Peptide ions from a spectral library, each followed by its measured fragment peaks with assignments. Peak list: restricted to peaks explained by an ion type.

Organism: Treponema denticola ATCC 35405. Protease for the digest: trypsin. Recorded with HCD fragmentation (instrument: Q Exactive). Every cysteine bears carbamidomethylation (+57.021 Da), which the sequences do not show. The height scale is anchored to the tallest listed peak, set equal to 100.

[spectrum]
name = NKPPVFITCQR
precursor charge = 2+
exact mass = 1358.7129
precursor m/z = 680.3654
120.081	20 [immonium F]
133.043	5 [immonium C(cam)]
158.092	9 [y(1)-NH3]
167.118	6 [internal PP-CO]
169.134	41 [internal PV-CO]
175.119	37 [y(1)]
195.113	14 [internal PP]
197.129	33 [internal PV]
215.139	14 [internal IT]
226.119	35 [b(2)-NH3]
294.181	16 [internal PPV]
323.172	6 [b(3)-NH3]
344.198	14 [internal PVF]
441.250	15 [internal PPVF]
463.210	6 [y(3)]
510.768	25 [y(8)(2+)]
547.233	3 [y(4)-NH3]
554.338	8 [internal PPVFI]
559.295	99 [y(9)(2+)]
564.257	29 [y(4)]
677.341	29 [y(5)]
824.409	85 [y(6)]
923.477	36 [y(7)]
1020.531	100 [y(8)]
1100.565	10 [y(9)-NH3]
1117.585	94 [y(9)]
Posterior probability: 99%

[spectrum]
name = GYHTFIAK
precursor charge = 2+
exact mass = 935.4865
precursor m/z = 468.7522
120.081	75 [immonium F]
129.102	100 [y(1)-H2O]
130.086	67 [y(1)-NH3]
136.076	74 [immonium Y]
147.113	61 [y(1)]
193.097	40 [a(2)]
200.140	10 [y(2)-H2O]
201.124	7 [y(2)-NH3]
218.150	38 [y(2)]
221.129	13 [internal TF-CO]
239.114	26 [internal HT]
249.123	22 [internal TF]
301.130	13 [internal YH]
331.237	6 [y(3)]
340.140	25 [b(3)-H2O]
349.704	8 [y(6)-H2O(2+)]
358.151	14 [b(3)]
358.709	11 [y(6)(2+)]
386.184	8 [internal HTF]
441.188	17 [b(4)-H2O]
459.201	14 [b(4)]
579.352	11 [y(5)]
588.255	19 [b(5)-H2O]
606.269	9 [b(5)]
Posterior probability: 99%

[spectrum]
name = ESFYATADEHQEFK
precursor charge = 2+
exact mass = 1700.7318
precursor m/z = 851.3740
120.081	100 [immonium F]
129.102	17 [y(1)-H2O]
130.086	11 [y(1)-NH3]
136.076	63 [immonium Y]
147.113	19 [y(1)]
173.092	5 [internal AT]
189.088	5 [a(2)]
199.072	24 [b(2)-H2O]
207.113	12 [internal SF-CO]
217.082	16 [b(2)]
235.108	11 [internal SF]
266.125	9 [internal HQ]
267.108	6 [internal EH]
283.144	15 [internal FY-CO]
294.182	10 [y(2)]
311.140	8 [internal FY]
346.140	29 [b(3)-H2O]
364.153	9 [b(3)]
377.157	6 [internal EHQ-H2O]
395.168	9 [internal EHQ]
398.170	4 [internal SFY]
510.196	4 [internal DEHQ]
533.273	6 [y(4)-H2O]
534.257	8 [y(4)-NH3]
551.283	9 [y(4)]
688.343	15 [y(5)]
817.382	11 [y(6)]
932.411	8 [y(7)]
1003.448	11 [y(8)]
1104.494	18 [y(9)]
1157.526	4 [y(10)-H2O]
1175.531	18 [y(10)]
1338.600	7 [y(11)]
Posterior probability: 99%

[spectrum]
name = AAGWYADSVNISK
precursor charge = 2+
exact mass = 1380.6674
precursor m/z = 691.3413
129.102	22 [y(1)-H2O]
130.086	9 [y(1)-NH3]
136.076	45 [immonium Y]
143.082	22 [b(2)]
147.113	12 [y(1)]
159.092	100 [immonium W]
187.108	4 [internal SV]
200.103	13 [b(3)]
200.139	8 [internal NI-CO]
201.124	4 [internal IS]
207.113	7 [internal YA-CO]
214.119	5 [internal VN]
216.114	42 [internal GW-CO]
216.134	6 [y(2)-H2O]
228.135	7 [internal NI]
234.145	26 [y(2)]
235.108	8 [internal YA]
244.108	35 [internal GW]
274.103	6 [internal ADS]
301.151	11 [internal SVN]
302.134	3 [internal DSV]
347.229	11 [y(3)]
350.135	6 [internal YAD]
358.188	23 [a(4)]
386.183	7 [b(4)]
407.172	6 [internal GWY]
416.179	7 [internal DSVN]
437.165	4 [internal YADS]
444.246	6 [y(4)-NH3]
461.272	21 [y(4)]
560.341	5 [y(5)]
647.376	12 [y(6)]
762.400	15 [y(7)]
833.437	25 [y(8)]
996.499	22 [y(9)]
Posterior probability: 99%

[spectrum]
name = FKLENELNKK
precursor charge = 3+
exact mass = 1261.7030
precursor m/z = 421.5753
120.081	100 [immonium F]
129.102	85 [y(1)-H2O]
130.086	16 [y(1)-NH3]
147.113	20 [y(1)]
275.208	5 [y(2)]
276.174	3 [b(2)]
357.176	2 [internal LEN]
372.226	3 [b(3)-NH3]
389.253	8 [b(3)]
502.341	4 [y(4)]
745.424	4 [y(6)]
874.467	3 [b(7)]
Posterior probability: 99%